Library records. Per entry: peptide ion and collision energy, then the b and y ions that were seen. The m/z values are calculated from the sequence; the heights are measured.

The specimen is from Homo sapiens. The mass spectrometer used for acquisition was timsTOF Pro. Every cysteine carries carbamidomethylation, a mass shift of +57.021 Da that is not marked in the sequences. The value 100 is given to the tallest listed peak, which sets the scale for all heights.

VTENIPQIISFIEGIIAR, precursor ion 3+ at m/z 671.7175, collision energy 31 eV
[246.156:64] (y2); [359.240:53] (y3); [444.209:33] (b4); [472.324:40] (y4); [529.346:89] (y5)
[557.293:100] (b5); [658.388:61] (y6); [771.472:63] (y7); [782.404:59] (b7); [895.488:41] (b8)
[918.541:43] (y8); [1005.573:41] (y9); [1008.572:26] (b9); [1118.657:26] (y10)

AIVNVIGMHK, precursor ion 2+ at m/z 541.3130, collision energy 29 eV
[284.172:59] (y2); [284.197:40] (b3); [398.240:40] (b4); [472.234:54] (y4); [497.308:48] (b5)
[585.318:98] (y5); [610.392:46] (b6); [667.414:27] (b7); [684.386:39] (y6); [798.429:100] (y7)
[798.454:42] (b8); [897.497:63] (y8)

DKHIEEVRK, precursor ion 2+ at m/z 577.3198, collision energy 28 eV
[244.129:32] (b2); [381.188:31] (b3); [623.315:40] (b5); [660.367:100] (y5); [773.452:15] (y6)